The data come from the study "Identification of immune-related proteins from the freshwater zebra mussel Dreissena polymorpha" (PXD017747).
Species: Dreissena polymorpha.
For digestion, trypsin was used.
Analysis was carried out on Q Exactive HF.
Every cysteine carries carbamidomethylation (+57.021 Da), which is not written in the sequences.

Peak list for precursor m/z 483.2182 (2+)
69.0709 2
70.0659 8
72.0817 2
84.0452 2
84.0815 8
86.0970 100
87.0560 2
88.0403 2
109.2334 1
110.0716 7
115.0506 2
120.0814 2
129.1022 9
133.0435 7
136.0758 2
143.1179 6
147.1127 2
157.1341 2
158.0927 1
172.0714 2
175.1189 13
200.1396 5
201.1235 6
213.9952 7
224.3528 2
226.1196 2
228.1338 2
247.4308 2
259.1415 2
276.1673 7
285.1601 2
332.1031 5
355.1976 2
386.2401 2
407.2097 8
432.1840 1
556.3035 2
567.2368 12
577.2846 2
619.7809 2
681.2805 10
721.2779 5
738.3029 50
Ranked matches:
#1 GGIGNCMTR (0.99)
Monoisotopic mass: 964.4219 Da | Precursor error: -0.0 ppm | Explained intensity: 73% | Bonds covered: 7 of 8 | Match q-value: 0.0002 | Precursor neutral mass: 964.422 Da
Fragment matches: immonium L/I (86.0970), y6 (738.3029), y1 (175.1189), y4 (567.2368), y5 (681.2805), y3 (407.2097), y2 (276.1673), immonium C(cam) (133.0435), y6-17 (721.2779), a3 (200.1396), internal GNC (332.1031), internal GN (172.0714), b3 (228.1338), b2 (115.0506), y2-17 (259.1415), a2 (87.0560), b4 (285.1601), y1-17 (158.0927)